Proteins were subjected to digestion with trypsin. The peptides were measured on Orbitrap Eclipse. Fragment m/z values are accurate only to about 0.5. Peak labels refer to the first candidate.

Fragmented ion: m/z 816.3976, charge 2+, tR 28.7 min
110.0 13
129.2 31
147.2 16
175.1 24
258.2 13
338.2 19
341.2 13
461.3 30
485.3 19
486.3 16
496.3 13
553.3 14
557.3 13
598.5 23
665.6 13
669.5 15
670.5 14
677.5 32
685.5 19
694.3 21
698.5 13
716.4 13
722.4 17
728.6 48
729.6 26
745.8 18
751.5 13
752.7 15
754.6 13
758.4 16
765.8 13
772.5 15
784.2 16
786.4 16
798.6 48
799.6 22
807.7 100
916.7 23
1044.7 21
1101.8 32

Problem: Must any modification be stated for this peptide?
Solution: No, none to report.

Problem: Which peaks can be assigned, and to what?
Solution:
147.2 y_1 +K
461.3 y_4 +SNL
728.6 y_7 +PAV
916.7 y_9 +TS
1044.7 y_11 +GA
1101.8 y_12 +G
752.7 y_16(2+)
258.2 b_2 +QE
716.4 b_8
129.2 y_1-18
798.6 y_8-17
698.5 b_8-18
807.7 parent-18(2+)
729.6 y_7 M+1
799.6 y_8-17 M+1

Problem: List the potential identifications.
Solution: QEDGTGGATSPAVSNLK - secure, 99%

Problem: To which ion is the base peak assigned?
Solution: Assignment for m/z 807.7: parent-18(2+), i.e. the whole peptide after loss of water.